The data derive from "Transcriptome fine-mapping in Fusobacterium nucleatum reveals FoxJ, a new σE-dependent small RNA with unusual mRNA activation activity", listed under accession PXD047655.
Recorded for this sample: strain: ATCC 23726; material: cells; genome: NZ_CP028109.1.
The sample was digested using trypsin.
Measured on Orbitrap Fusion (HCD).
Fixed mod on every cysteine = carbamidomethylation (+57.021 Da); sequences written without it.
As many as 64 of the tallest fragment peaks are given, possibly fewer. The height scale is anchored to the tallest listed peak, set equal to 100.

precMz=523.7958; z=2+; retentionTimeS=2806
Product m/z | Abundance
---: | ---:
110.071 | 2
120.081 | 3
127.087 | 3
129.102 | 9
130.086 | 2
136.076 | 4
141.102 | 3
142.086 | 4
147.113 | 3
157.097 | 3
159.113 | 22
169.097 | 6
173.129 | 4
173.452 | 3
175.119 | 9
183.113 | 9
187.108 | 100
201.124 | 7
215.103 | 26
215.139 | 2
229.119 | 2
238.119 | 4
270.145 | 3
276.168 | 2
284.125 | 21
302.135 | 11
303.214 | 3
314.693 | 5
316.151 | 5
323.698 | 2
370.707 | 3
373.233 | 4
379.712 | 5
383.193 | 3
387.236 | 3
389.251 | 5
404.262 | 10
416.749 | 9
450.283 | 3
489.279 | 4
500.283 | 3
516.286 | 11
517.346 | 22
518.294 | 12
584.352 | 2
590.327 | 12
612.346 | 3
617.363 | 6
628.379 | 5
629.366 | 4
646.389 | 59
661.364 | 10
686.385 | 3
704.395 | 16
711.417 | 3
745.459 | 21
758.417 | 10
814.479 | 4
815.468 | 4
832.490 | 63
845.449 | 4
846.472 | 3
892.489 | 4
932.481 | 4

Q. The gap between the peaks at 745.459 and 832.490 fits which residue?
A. The gap amounts to 87.031; the matching residue is serine (S) at residue mass 87.032.

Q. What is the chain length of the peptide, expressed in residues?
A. The peptide is 9 residues long.

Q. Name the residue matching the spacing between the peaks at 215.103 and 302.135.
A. Spacing 87.032 -> serine (S), residue mass 87.032.

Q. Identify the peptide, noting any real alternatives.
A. DVSVEITRK (99%)

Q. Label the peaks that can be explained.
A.
129.102	y1-H2O
130.086	y1-NH3
147.113	y1
187.108	a2
215.103	b2
215.139	IT internal
229.119	VE internal
284.125	b3-H2O
302.135	b3
303.214	y2
314.693	y5-H2O²⁺
316.151	SVE internal
323.698	y5²⁺
373.233	y6²⁺
383.193	b4-H2O
387.236	y3-NH3
404.262	y3
416.749	y7²⁺
500.283	EITR internal
517.346	y4
628.379	y5-H2O
629.366	y5-NH3
646.389	y5
745.459	y6
814.479	y7-H2O
815.468	y7-NH3
832.490	y7
Probably mixed in: LSSPATLNSR (2+), giving y1 175.119, b2 201.124, y4 489.279, y5 590.327, y6 661.364, y7 758.417, y8 845.449, y9 932.481